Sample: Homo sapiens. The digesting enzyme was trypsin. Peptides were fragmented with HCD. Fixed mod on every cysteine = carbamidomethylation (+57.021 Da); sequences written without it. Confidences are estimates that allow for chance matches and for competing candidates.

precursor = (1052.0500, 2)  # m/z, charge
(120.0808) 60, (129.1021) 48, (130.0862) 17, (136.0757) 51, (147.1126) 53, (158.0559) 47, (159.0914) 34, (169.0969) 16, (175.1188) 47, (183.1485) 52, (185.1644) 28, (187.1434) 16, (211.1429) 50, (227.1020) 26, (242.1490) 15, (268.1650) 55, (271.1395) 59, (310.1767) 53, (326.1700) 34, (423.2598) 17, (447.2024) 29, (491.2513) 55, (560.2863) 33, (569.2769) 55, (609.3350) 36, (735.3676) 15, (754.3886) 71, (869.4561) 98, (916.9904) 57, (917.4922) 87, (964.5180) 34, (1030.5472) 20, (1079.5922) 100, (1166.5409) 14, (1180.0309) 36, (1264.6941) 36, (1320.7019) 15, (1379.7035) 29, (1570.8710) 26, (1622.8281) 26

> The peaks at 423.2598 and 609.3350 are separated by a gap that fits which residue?
A gap of 186.0752 fits tryptophan (W), residue mass 186.0793.

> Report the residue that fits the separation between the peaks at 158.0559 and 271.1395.
gap=113.0836; residue=leucine or isoleucine (L/I); residue mass=113.0841

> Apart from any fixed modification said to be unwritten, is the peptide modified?
Yes, report carbamylation on the N-terminus.

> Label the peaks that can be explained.
147.1126 is y1+, 310.1767 is y2+, 423.2598 is y3+, 609.3350 is y4+, 869.4561 is y6+, 1079.5922 is y8+, 1622.8281 is y13+, 916.9904 is y15++, 158.0559 is b1+, 271.1395 is b2+, 129.1021 is y1-H2O+, 130.0862 is y1-NH3+, 964.5180 is y16-H2O++, 183.1485 is internal-LP-CO, 211.1429 is internal-LP, 268.1650 is internal-PLG, 447.2024 is internal-PYW, 560.2863 is internal-IPYW, 136.0757 is imm Y, 159.0914 is imm W, 917.4922 is y15++ 13C

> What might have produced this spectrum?
(carb)-NLPLGWDGKPIPYWLYK
Estimated probability: 0.99

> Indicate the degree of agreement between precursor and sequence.
The computed m/z is 1052.0567; the error is therefore -6.4 ppm.

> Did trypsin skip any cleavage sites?
No missed cleavages.

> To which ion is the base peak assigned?
The peak at m/z 1079.5922 is the ion y8+, which here means the last 8 residues (PIPYWLYK), charge 1+.

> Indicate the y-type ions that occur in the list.
y1, y2, y3, y4, y6, y8, y13 and y15.